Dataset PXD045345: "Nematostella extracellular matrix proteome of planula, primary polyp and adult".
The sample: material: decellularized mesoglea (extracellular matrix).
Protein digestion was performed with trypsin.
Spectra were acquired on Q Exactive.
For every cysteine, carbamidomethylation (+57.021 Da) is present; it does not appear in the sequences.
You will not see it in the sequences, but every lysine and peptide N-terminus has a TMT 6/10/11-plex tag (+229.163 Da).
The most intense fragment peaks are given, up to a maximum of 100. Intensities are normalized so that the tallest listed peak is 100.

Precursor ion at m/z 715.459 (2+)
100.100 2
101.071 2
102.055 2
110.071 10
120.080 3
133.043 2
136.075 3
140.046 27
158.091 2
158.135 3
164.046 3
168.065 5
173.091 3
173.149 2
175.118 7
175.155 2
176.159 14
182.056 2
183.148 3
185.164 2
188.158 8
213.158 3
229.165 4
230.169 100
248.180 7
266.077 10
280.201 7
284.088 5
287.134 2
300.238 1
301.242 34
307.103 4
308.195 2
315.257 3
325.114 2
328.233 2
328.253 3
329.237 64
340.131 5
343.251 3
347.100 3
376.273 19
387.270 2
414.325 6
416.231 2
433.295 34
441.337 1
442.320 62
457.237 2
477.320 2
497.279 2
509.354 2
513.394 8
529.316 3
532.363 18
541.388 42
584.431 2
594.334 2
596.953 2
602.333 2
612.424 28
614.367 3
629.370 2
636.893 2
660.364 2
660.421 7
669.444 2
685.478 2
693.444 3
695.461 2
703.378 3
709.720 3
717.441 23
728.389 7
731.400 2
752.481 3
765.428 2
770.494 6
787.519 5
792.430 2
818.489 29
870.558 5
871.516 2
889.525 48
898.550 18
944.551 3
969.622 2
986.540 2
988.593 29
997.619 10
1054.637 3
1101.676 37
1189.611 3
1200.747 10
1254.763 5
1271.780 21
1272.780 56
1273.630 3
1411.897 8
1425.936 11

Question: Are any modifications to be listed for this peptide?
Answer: None.

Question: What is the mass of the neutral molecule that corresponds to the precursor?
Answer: 1428.903 Da. Working: subtract the proton mass 1.00728 from the m/z, then multiply by 2.

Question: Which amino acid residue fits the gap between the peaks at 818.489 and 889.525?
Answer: Gap: 71.036 | Match: alanine (A) | Residue mass: 71.037

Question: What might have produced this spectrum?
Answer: {"VLVATGQVGK": "almost certain"}

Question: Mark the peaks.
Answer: Imm-Q 101.07; int(AT) 173.09; int(LV-CO) 185.16; int(LV) 213.16; whole tag 230.17; int(TGQ) 287.13; a1 301.24; b1 329.24; y1 376.27; a2 414.33; y2 433.30; b2 442.32; a3 513.39; y3 532.36; b3 541.39; a4 584.43; b4 612.42; y4 660.42; b5-H2O 695.46; y5 717.44; b6-H2O 752.48; b6 770.49; y6 818.49; a7 870.56; y7-H2O 871.52; y7 889.53; b7 898.55; a8 969.62; y8 988.59; b8 997.62; b9 1054.64; y9 1101.68

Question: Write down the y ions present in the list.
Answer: y1, y2, y3, y4, y5, y6, y7, y8 and y9.